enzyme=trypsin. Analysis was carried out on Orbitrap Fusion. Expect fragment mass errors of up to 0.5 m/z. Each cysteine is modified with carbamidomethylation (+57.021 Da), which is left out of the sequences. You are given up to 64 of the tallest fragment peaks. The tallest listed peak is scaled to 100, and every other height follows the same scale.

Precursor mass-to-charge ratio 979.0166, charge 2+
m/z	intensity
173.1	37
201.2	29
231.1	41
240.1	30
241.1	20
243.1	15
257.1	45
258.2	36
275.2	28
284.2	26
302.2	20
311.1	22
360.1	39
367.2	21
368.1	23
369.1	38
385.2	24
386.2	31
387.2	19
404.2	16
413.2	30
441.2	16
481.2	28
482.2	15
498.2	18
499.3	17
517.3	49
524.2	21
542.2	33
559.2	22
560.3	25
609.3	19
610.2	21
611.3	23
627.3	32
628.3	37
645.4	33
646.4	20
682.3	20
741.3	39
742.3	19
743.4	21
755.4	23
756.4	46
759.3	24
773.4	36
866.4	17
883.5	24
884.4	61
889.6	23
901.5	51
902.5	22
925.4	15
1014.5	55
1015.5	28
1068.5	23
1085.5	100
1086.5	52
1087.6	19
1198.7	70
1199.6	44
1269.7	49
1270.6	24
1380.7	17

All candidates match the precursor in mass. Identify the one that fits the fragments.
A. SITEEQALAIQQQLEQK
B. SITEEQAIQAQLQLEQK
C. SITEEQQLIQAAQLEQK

The answer is A. Matching the b and y ions to the spectrum gives 14 for A, 12 for B and 8 for C.

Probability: 0.99
Fragment ions: 275.2 [y2]; 404.2 [y3]; 517.3 [y4]; 645.4 [y5]; 773.4 [y6]; 901.5 [y7]; 1014.5 [y8]; 1085.5 [y9]; 1198.7 [y10]; 1269.7 [y11]; 201.2 [b2]; 302.2 [b3]; 560.3 [b5]; 759.3 [b7]; 257.1 [y2-H2O]; 386.2 [y3-H2O]; 628.3 [y5-NH3]; 755.4 [y6-H2O]; 756.4 [y6-NH3]; 883.5 [y7-H2O]; 884.4 [y7-NH3]; 1068.5 [y9-NH3]; 1380.7 [y12-NH3]; 284.2 [b3-H2O]; 413.2 [b4-H2O]; 542.2 [b5-H2O]; 741.3 [b7-H2O]; 925.4 [b9-H2O]; 173.1 [a2]; 902.5 [y7 isotope]; 1015.5 [y8 isotope]; 1086.5 [y9 isotope]; 1199.6 [y10 isotope]; 1270.6 [y11 isotope]